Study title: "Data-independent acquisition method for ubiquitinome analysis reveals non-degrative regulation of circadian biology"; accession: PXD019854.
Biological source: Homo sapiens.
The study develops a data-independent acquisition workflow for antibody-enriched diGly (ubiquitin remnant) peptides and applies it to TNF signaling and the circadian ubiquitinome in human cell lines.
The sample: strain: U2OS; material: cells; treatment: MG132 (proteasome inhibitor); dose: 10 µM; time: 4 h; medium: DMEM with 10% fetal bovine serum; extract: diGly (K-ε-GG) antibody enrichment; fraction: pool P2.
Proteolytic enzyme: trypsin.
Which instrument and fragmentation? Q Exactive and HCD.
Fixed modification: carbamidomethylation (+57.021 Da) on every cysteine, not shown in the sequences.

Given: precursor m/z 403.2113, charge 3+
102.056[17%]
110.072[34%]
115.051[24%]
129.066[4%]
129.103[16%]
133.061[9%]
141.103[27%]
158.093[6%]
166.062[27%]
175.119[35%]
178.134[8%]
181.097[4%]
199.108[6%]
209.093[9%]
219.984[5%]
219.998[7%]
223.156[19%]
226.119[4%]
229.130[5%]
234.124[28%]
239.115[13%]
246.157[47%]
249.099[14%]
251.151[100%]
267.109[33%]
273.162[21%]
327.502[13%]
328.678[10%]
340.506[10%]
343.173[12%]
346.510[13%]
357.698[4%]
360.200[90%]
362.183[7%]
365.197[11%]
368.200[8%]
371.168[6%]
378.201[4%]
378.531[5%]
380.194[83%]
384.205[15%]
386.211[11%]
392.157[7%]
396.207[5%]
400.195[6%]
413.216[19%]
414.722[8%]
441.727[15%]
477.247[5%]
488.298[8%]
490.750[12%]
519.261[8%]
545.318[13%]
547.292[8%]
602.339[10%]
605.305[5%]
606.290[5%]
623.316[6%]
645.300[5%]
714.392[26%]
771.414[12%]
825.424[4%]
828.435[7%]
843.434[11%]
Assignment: LHEPEK[GG]NAR
How sure: 99%
Elemental formula: C50H82N18O17; Error: +1.3 ppm; Matched intensity: 54%; Measured neutral mass: 1206.612 Da; Residues whose order the peaks leave open: L1-H2
Fragment ions:
251.151 → b2
360.200 → y3
380.194 → b3
246.157 → y2
175.119 → y1
110.072 → imm. H
267.109 → internal-HE
223.156 → a2
102.056 → imm. E
249.099 → internal-HE-H2O
239.115 → internal-HE-CO
343.173 → y3-NH3
602.339 → y4
414.722 → y6(2+)
828.435 → y6
362.183 → b3-H2O
158.093 → y1-NH3
606.290 → b5
477.247 → b4
229.130 → y2-NH3